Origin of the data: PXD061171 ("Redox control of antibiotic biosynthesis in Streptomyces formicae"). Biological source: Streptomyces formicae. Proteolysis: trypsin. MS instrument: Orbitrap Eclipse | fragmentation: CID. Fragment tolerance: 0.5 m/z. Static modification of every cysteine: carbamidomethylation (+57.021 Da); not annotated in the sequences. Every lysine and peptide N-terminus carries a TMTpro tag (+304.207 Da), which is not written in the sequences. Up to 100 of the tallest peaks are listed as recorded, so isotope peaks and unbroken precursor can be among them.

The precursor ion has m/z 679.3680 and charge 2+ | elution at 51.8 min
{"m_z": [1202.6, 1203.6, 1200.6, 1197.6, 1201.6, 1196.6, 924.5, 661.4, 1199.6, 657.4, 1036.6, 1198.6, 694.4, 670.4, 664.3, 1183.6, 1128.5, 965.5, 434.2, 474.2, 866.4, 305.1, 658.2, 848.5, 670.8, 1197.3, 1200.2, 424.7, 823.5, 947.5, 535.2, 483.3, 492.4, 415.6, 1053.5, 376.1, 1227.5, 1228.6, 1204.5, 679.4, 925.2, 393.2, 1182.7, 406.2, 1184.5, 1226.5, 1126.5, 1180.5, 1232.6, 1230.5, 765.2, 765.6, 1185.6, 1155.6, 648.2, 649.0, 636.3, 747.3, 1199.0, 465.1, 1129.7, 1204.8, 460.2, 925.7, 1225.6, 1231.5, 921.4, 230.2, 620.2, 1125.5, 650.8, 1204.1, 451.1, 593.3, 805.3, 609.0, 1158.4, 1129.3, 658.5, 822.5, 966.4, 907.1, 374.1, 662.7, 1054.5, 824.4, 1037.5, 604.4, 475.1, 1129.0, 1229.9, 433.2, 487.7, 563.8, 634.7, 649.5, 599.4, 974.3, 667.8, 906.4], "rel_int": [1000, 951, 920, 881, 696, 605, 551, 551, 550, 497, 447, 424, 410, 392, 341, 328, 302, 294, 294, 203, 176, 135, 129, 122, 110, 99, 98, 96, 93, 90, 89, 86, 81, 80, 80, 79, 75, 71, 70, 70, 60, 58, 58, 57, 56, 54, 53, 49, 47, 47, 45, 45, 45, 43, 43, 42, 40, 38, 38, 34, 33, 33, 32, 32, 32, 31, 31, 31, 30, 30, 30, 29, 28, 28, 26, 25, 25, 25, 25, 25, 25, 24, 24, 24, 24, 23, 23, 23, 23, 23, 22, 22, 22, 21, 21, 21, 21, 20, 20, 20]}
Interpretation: ETETTVAFR (0.99)
PTMs: only the fixed ones | Formula: C53[13C]7H97N13[15N]2O20 | Error: +0.3 ppm | Bond coverage: 8 of 8 | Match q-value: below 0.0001 | Species: Streptomyces formicae | Measured neutral mass: 1356.721 Da | Stretches of unproven order: none
Marked peaks: 305.1 -> y2-NH3, 393.2 -> y3, 406.2 -> a1, 434.2 -> b1, 492.4 -> y4, 535.2 -> b2, 593.3 -> y5, 636.3 -> a3, 664.3 -> b3, 670.4 -> precursor-H2O(2+), 694.4 -> y6, 747.3 -> b4-H2O, 823.5 -> y7, 824.4 -> y7 iso1, 848.5 -> b5-H2O, 866.4 -> b5, 906.4 -> y8-H2O, 924.5 -> y8, 947.5 -> b6-H2O, 965.5 -> b6, 966.4 -> b6 iso1, 1036.6 -> b7, 1037.5 -> b7 iso1, 1155.6 -> a8, 1183.6 -> b8, 1184.5 -> b8 iso1